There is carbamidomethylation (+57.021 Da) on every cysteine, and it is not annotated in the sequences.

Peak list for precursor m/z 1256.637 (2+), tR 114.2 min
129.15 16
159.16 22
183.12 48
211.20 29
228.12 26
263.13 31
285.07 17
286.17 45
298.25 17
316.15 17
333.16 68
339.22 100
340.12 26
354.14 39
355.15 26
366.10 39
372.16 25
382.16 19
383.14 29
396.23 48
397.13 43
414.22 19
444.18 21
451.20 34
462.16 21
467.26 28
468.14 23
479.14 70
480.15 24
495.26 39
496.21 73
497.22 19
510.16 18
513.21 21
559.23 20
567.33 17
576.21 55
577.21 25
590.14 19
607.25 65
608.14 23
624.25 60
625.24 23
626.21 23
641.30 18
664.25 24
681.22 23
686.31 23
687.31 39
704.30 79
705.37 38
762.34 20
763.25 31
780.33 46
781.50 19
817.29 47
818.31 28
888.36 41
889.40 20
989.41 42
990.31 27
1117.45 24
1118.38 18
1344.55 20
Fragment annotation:
704.30 y5
496.21 b6
479.14 b6-NH3
333.16 y2
607.25 b7-NH3
624.25 b7
576.21 y4
817.29 y6
780.33 b9
286.17 b4
989.41 y8
888.36 y7
366.10 b5-NH3
705.37 y5 13C
763.25 b9-NH3
383.14 b5
818.31 y6 13C
990.31 y8 13C
577.21 y4 13C
1117.45 y9
480.15 b6-NH3 13C
664.25 b8-NH3
681.22 b8
625.24 b7 13C
686.31 y5-H2O
608.14 b7-NH3 13C
159.16 Imm-W
462.16 y3
444.18 y3-H2O
762.34 b9-H2O
889.40 y7 13C
1344.55 y12
559.23 y4-NH3
497.22 b6 13C
781.50 b9 13C
1118.38 y9 13C
316.15 y2-NH3
Sequences that fit:
1) GGGNPLQGVMGSLGGLQTAIQNEWK [0.99]
Modifications: none
Chemical formula: C108H174N32O35S
Matched intensity: 61%
Bonds covered: 15 of 24
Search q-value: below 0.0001
Precursor neutral mass: 2511.259 Da
Order not shown by the fragments: G1-N4, M10-L13, G14-L16, W24-K25

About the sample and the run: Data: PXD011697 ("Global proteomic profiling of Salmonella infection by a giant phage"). Sample species: Salmonella phage SPN3US. Sample details: material: cells; medium: M9CA medium with glucose. Enzyme used for proteolysis: trypsin. Tandem mass spectra were obtained on Orbitrap Fusion Lumos. Low-resolution MS/MS; allow 0.5 m/z on fragment masses.